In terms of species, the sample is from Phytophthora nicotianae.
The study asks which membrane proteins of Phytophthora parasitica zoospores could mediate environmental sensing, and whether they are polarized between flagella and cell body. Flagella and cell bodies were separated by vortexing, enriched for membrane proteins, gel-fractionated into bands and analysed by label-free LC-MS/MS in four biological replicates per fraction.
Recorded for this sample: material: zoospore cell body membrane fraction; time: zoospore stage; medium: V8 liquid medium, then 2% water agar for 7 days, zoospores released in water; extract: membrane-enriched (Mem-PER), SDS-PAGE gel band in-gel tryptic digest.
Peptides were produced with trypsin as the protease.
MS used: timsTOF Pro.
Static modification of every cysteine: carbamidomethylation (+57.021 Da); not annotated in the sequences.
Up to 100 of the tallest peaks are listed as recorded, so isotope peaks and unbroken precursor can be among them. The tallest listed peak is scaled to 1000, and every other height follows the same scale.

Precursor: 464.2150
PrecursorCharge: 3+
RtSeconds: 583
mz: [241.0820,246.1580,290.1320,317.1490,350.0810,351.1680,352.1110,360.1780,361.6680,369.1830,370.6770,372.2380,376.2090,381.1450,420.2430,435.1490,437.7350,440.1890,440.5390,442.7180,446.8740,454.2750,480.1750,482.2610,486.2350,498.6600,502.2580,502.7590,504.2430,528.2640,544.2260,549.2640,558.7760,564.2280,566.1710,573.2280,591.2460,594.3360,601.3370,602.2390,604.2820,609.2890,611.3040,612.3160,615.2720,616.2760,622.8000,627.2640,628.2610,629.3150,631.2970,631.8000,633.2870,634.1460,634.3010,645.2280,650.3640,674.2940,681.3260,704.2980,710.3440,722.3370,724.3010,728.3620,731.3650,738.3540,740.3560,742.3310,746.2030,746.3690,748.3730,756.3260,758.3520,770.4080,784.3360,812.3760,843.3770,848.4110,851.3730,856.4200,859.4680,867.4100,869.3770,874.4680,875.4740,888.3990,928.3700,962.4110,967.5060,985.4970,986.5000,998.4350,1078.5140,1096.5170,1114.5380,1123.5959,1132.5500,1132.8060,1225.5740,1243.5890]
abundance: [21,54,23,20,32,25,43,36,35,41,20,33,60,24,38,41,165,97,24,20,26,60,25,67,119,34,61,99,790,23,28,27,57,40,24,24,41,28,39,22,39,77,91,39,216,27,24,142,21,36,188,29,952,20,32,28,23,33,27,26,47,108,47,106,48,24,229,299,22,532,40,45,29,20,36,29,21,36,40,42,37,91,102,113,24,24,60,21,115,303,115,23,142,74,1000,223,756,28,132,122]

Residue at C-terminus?
Arginine, i.e. R.

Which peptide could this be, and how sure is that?
EEEQ[Deamidated]KLEEEAR
Probability: 0.99

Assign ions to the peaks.
241.0820 b_2-H2O, 246.1580 y_2, 317.1490 y_5++, 370.6770 b_6-H2O++, 437.7350 y_7++, 486.2350 y_4-H2O, 502.2580 y_8++, 504.2430 y_4, 615.2720 y_5-H2O, 616.2760 y_5-H2O M+1, 627.2640 b_5-H2O, 631.2970 y_10++, 631.8000 y_10++ M+1, 633.2870 y_5, 728.3620 y_6-H2O, 740.3560 b_6-H2O, 746.3690 y_6, 758.3520 b_6, 869.3770 b_7-H2O, 874.4680 y_7, 875.4740 y_7 M+1, 985.4970 y_8-H2O, 986.5000 y_8-H2O M+1, 998.4350 b_8-H2O, 1114.5380 y_9-H2O, 1132.5500 y_9, 1243.5890 y_10-H2O

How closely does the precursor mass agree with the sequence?
Taking 464.2159 as the calculated m/z, the error equals -2.0 ppm.

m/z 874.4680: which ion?
Peak at m/z 874.4680, assigned y_7: the last 7 residues (KLEEEAR), charge 1+.

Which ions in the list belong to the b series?
b6.

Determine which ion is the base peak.
The ion observed at m/z 1114.5380 is y_9-H2O. It represents the last 9 residues (EQKLEEEAR), charge 1+ after loss of water.